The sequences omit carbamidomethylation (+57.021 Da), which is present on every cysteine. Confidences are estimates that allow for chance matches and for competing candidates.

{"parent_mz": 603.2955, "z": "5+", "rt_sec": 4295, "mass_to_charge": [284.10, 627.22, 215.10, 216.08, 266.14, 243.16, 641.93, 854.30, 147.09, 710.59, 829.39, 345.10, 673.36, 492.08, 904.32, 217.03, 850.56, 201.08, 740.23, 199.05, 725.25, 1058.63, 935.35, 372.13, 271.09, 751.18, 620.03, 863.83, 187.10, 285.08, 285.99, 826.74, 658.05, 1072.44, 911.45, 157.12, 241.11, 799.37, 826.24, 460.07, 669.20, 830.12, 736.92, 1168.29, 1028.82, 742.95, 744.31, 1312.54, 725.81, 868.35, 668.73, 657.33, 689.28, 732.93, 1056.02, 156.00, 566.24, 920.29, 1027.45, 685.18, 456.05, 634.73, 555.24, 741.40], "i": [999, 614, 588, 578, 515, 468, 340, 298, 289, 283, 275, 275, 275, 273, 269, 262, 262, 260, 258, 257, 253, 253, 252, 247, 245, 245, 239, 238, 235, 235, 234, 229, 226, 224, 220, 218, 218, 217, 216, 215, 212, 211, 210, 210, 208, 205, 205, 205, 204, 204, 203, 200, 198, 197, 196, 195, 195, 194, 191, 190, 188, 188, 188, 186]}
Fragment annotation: 147.09 y1 | 284.10 y2 | 627.22 y5 | 740.23 y6 | 868.35 y7 | 1312.54 y11 | 725.25 y12^2 | 799.37 y13^2 | 863.83 y14^2 | 1027.45 y17^2 | 157.12 b1 | 744.31 b6 | 1072.44 b9 | 266.14 y2-18 | 345.10 a3
Possible identities:
* (+43.01)-IESQENSKLSQEFHSLEDKLDLDHK	moderate, 70%

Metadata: Proteolysis: trypsin. Precursor fragmentation: HCD. Fragment tolerance: 0.5 m/z.